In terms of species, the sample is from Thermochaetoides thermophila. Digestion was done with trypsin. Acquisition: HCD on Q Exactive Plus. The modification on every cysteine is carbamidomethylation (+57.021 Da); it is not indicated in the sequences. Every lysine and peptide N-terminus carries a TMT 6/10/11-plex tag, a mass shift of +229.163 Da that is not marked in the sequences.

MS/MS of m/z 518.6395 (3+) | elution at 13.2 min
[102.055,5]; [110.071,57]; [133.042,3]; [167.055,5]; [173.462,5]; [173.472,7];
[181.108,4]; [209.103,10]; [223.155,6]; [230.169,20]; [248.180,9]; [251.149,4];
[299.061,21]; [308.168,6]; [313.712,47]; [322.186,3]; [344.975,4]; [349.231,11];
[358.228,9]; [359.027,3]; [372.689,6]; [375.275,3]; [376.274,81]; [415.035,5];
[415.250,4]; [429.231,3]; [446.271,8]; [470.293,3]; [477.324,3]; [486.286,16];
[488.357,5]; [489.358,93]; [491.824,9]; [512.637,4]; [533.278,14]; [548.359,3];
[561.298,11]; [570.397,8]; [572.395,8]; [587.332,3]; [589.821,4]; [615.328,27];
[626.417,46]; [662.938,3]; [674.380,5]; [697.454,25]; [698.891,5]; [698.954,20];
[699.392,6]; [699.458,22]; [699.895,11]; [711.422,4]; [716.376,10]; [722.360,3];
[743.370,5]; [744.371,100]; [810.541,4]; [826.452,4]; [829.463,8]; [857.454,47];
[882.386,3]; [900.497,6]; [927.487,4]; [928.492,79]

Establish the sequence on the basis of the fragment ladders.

The precursor sits at m/z 518.6395 with charge 3+, so the neutral mass is 1552.897 Da.

Reading from the C-terminal end, the y series starts at water plus a proton (19.018):
y1 376.274: +357.256 = K(+229.16)
y2 489.358: +113.084 = L/I
y3 626.417: +137.059 = H
y4 697.454: +71.037 = A
y5 810.541: +113.087 = L/I
The whole peptide (MH+) lies 743.36 above the last y ion, matching an open gap

b ladder from the N-terminus, baseline proton = 1.007:
b1 358.228: +357.221 = Q with the terminal +229.16
b2 486.286: +128.058 = Q
b3 615.328: +129.042 = E
b4 744.371: +129.043 = E
b5 857.454: +113.083 = L/I
b6 928.492: +71.038 = A
MH+ - H2O - last b ion: 607.40 = an open gap

The matched peptide reads QQEEIAHIK and has a calculated mass of 1552.898 Da. The ladders do not distinguish L from I.

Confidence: 99%
Ions assigned: 744.371 b4+, 489.358 y2+, 376.274 y1+, 928.492 b6+, 110.071 immonium H, 857.454 b5+, 313.712 y3++, 626.417 y3+, 615.328 b3+, 697.454 y4+, 230.169 whole tag, 486.286 b2+, 533.278 b7++, 349.231 y4++, 716.376 a4+, 209.103 internal AH, 358.228 b1+, 829.463 a5+, 223.155 internal HI-CO, 900.497 a6+, 102.055 immonium E, 181.108 internal AH-CO, 512.637 parent-H2O+++, 589.821 b8++, 810.541 y5+, 251.149 internal HI, 587.332 a3+, 322.186 internal IAH, 470.293 y6++